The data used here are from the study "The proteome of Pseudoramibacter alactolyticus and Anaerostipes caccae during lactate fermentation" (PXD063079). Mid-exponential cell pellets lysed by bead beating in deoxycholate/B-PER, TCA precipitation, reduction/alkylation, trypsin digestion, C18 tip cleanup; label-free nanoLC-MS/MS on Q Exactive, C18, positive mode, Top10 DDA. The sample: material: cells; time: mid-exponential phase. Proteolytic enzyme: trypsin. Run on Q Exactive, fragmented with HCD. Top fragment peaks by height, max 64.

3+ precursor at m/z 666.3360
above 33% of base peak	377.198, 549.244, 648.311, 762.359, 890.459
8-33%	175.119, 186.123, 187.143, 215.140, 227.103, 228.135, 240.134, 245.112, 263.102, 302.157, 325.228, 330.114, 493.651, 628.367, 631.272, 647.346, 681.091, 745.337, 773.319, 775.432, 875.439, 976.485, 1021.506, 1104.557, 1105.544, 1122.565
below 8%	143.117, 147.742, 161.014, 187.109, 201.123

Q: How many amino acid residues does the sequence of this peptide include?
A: A total of 18 residues.

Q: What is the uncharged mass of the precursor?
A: 1995.986 Da. Working: subtract the proton mass 1.00728 from the m/z, then multiply by 3.

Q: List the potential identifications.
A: KLSADIFDMTLNVGDMAR
Certainty: 99%

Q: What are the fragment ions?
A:
175.119	y1 +R
377.198	y3 +MA
549.244	y5 +GD
648.311	y6 +V
762.359	y7 +N
875.439	y8 +L
976.485	y9 +T
628.367	b6
775.432	b7 +F
890.459	b8 +D
1021.506	b9 +M
745.337	y7-NH3
187.143	int TL-CO
201.123	int LS
215.140	int TL
228.135	int LN
263.102	int FD

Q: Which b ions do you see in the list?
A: b6, b7, b8 and b9.

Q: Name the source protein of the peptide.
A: Dihydroorotate dehydrogenase B (NAD(+)), electron transfer subunit (pyrK, B0MGR0, Anaerostipes caccae), residues 15 to 32.

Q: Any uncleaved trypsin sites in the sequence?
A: Yes, 1; the enzyme did not cut after K1.